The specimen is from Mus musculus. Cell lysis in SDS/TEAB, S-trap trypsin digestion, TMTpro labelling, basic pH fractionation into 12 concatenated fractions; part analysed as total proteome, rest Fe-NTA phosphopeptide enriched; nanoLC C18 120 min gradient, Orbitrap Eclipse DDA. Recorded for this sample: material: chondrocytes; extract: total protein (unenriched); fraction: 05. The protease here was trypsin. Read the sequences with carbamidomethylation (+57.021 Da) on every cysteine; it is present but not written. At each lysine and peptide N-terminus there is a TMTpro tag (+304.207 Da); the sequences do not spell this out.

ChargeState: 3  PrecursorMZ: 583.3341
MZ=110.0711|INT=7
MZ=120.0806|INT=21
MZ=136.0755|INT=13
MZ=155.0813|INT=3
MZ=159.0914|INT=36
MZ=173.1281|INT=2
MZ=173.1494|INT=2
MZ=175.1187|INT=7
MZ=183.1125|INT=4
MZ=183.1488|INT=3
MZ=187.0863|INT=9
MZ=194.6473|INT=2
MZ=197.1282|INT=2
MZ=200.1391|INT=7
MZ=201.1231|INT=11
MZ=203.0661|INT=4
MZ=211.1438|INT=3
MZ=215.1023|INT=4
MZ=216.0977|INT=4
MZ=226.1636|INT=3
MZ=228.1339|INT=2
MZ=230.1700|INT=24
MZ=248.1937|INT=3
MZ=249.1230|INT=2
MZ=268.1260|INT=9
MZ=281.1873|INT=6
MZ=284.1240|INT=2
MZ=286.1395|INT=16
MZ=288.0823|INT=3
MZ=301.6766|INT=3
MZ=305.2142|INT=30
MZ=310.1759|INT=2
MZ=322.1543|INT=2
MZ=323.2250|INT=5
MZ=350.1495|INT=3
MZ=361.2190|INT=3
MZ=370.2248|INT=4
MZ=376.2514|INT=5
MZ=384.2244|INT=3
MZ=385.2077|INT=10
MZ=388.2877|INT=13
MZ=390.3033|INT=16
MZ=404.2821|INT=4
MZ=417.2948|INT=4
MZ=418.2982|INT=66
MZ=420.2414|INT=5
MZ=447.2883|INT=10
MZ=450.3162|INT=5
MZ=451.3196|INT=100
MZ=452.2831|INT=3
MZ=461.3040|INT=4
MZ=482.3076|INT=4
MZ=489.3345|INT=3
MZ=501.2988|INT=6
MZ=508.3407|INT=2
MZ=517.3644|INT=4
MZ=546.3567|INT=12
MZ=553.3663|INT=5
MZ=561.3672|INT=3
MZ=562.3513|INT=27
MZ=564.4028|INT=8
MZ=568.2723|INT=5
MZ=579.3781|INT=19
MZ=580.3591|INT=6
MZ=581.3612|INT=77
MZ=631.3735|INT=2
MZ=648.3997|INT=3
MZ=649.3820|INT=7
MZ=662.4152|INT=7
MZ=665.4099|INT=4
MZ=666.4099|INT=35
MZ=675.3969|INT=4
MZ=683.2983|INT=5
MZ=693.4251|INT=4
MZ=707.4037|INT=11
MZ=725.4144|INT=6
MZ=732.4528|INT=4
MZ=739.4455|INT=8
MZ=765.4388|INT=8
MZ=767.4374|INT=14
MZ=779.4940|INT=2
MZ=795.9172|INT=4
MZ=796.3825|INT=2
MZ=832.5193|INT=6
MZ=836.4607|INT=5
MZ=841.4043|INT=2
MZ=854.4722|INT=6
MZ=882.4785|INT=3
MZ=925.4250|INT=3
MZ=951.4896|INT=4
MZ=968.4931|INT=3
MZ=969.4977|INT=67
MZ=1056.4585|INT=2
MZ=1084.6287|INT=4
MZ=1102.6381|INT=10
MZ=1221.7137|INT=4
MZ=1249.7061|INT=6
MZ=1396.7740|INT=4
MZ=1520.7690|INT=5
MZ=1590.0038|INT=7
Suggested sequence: IYWSDLSQK, probability 99%
Chemical formula: C69[13C]14H128N14[15N]4O22
Theoretical neutral mass: 1746.9802 Da
Cleavages seen: 8 of 8
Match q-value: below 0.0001
Protein: Low-density lipoprotein receptor (Ldlr, P35951)
Position in protein: 442-450
Measured neutral mass: 1746.980 Da
Stretches of unproven order: none
Matched peaks: 451.3196 (y1), 226.1636 (y1²⁺), 579.3781 (y2), 666.4099 (y3), 779.4940 (y4), 418.2982 (b1), 581.3612 (b2), 767.4374 (b3), 854.4722 (b4), 969.4977 (b5), 561.3672 (y2-H2O), 562.3513 (y2-NH3), 648.3997 (y3-H2O), 649.3820 (y3-NH3), 836.4607 (b4-H2O), 951.4896 (b5-H2O), 390.3033 (a1), 553.3663 (a2), 739.4455 (a3), 173.1281 (internal-LS-CO), 183.1125 (internal-LS-H2O), 201.1231 (internal-LS), 203.0661 (internal-SD), 216.0977 (internal-SQ), 322.1543 (internal-YW-CO), 350.1495 (internal-YW), 136.0755 (immonium Y), 159.0914 (immonium W), 305.2142 (tag ion)